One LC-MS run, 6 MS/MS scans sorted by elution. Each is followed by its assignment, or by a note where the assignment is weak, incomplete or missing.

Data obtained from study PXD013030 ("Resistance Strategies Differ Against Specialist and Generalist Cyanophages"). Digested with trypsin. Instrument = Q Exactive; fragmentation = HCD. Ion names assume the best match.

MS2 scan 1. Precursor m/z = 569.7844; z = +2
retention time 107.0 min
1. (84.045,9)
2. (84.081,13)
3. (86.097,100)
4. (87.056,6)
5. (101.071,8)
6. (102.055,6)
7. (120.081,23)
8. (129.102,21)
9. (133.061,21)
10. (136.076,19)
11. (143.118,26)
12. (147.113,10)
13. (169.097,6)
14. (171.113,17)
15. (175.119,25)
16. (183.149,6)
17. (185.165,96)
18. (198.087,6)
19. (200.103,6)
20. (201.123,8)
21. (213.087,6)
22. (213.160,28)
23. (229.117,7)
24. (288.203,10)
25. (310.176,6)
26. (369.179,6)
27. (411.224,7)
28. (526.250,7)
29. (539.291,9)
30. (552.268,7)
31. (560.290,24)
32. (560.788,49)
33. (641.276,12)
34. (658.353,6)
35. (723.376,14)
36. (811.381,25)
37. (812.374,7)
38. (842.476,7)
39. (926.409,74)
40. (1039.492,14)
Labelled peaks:
84.081 → K-NH3 immonium
86.097 → L/I immonium
129.102 → y1-H2O
136.076 → Y immonium
143.118 → int. GL-CO
147.113 → y1
171.113 → int. GL
185.165 → a2
201.123 → int. LN[Deamidated]-CO
213.160 → b2
229.117 → int. LN[Deamidated]
310.176 → y2
411.224 → y3
526.250 → y4
641.276 → y5
811.381 → y7
812.374 → b8-NH3
926.409 → y8
1039.492 → y9
Suggested sequence: VLN[Deamidated]GLDDTYK (0.98)
Modified residues: deamidation on N3 | Theoretical neutral mass: 1137.5554 Da | Mass error: -1.0 ppm | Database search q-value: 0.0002

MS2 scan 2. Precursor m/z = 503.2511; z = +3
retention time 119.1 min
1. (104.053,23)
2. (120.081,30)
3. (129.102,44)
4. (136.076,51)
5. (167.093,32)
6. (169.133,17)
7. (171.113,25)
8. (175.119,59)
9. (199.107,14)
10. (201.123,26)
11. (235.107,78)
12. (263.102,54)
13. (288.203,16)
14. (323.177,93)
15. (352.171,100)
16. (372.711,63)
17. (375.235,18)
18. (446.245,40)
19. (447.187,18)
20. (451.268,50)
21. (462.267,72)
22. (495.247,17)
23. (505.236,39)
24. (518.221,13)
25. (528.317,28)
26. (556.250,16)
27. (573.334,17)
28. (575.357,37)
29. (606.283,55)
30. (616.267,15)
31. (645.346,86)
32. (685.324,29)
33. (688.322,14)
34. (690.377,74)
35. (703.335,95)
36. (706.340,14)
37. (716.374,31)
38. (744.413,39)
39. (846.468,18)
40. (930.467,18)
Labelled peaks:
104.053 → M immonium
120.081 → F immonium
175.119 → y1
447.187 → y7-NH3^2+
505.236 → y8^2+
744.413 → b8
Suggested sequence: GQAAGLVFQDPM[Oxidation]TR as its M+1 isotope (0.15) / DSGDVLPGHGGILDR (0.10)
The fragments do not clearly separate these candidates.

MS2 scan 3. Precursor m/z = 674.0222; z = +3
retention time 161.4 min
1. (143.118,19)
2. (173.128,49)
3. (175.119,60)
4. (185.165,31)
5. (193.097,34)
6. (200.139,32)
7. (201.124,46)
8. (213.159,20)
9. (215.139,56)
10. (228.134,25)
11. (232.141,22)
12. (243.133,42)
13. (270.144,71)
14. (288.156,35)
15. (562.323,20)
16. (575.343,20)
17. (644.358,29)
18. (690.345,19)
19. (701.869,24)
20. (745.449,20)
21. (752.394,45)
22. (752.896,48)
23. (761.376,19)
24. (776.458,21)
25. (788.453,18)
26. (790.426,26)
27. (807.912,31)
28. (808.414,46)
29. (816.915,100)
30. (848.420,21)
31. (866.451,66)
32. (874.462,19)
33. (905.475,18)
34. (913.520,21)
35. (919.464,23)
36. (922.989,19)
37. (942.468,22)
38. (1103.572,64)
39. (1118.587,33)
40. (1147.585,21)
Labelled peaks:
173.128 → int. SL-CO
175.119 → y1
185.165 → int. LV-CO
200.139 → int. LN-CO
201.124 → int. SL
213.159 → int. LV
215.139 → int. TL
228.134 → int. LN
270.144 → b3-H2O
288.156 → b3
562.323 → y4
644.358 → y10^2+
701.869 → y11^2+
752.394 → y12^2+
752.896 → y12^2+ isotope
776.458 → y6
807.912 → y13-H2O^2+
808.414 → y13-H2O^2+ isotope
816.915 → y13^2+
866.451 → y14^2+
913.520 → y7
922.989 → y15^2+
Suggested sequence: SSLVETDFLNHTLHIHR as its M+1 isotope (0.99)
Modified residues: none | Theoretical neutral mass: 2018.0334 Da | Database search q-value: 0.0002

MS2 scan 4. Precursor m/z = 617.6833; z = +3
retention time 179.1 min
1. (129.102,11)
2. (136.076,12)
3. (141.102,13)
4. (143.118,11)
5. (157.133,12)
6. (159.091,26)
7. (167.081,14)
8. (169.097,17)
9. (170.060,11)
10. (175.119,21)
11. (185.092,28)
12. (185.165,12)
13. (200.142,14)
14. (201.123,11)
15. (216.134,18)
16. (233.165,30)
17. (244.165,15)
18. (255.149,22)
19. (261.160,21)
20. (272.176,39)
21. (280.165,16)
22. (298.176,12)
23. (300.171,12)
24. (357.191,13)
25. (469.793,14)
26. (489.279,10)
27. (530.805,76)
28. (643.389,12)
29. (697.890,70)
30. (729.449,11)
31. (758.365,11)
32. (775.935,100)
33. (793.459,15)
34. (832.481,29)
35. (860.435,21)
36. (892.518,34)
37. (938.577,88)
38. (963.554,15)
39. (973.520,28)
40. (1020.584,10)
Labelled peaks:
159.091 → W immonium
175.119 → y1
272.176 → a2
300.171 → b2
357.191 → b3
697.890 → y12^2+
775.935 → y14^2+
832.481 → y15^2+
Suggested sequence: WLGVPDRLETQLVPAR as its M+1 isotope (0.85)
Modified residues: none | Theoretical neutral mass: 1849.0210 Da | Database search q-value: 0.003

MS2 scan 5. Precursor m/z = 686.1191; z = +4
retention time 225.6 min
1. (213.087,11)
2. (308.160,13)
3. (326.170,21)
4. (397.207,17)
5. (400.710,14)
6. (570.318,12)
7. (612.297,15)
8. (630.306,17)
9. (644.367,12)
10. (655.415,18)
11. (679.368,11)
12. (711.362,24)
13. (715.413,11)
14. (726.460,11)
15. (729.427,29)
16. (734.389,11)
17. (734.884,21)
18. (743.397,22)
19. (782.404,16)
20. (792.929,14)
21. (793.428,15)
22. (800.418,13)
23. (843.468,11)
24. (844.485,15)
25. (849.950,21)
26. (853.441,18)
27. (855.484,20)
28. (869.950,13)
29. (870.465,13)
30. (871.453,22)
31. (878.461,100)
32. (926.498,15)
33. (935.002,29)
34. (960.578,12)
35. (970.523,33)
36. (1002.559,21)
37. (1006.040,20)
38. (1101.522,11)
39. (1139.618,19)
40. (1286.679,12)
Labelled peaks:
213.087 → b2-H2O
326.170 → b3-H2O
397.207 → b4-H2O
570.318 → y10^2+
612.297 → b6-H2O
630.306 → b6
655.415 → y6
679.368 → y12^2+
711.362 → b7-H2O
726.460 → y7
734.389 → y13-H2O^2+
734.884 → y13-NH3^2+
743.397 → y13^2+
782.404 → b8-H2O
792.929 → y14^2+
793.428 → y14^2+ isotope
800.418 → b8
849.950 → y15^2+
853.441 → b9-H2O
855.484 → y8
869.950 → y16-NH3^2+
871.453 → b9
878.461 → y16^2+
926.498 → y17-NH3^2+
935.002 → y17^2+
970.523 → y18^2+
1002.559 → y9
1006.040 → y19^2+
1139.618 → y10
1286.679 → y11
Suggested sequence: ETLASQVAALGNVQAFHFEAPLNALK as its M+2 isotope (0.99)
Modified residues: none | Theoretical neutral mass: 2738.4392 Da | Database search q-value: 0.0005

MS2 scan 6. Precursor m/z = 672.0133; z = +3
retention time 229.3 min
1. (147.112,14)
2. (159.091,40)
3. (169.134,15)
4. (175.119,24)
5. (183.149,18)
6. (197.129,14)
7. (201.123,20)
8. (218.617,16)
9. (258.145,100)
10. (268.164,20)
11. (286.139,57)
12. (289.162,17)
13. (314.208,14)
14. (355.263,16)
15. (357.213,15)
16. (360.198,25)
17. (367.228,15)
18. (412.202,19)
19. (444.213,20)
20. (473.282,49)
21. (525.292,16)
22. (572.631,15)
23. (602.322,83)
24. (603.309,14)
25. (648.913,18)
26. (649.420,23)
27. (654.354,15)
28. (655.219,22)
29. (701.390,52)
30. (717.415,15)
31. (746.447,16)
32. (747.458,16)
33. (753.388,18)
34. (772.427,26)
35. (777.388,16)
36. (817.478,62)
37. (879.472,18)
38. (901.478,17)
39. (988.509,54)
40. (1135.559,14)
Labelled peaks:
169.134 → int. PV-CO
175.119 → y1
197.129 → int. PV
258.145 → a2
268.164 → int. APV
286.139 → b2
289.162 → y2
360.198 → y3
444.213 → b4
473.282 → y4
602.322 → y5
701.390 → y6
772.427 → y7
777.388 → y15-NH3^2+
879.472 → b9
901.478 → y8
988.509 → y9
1135.559 → y10
Suggested sequence: [Carbamidomethyl]-DLGTPAPVAFSEAVELANR (0.55) / D[Carbamidomethyl]LGTPAPVAFSEAVELANR (0.15)
Too few site-determining ions to place the modification firmly.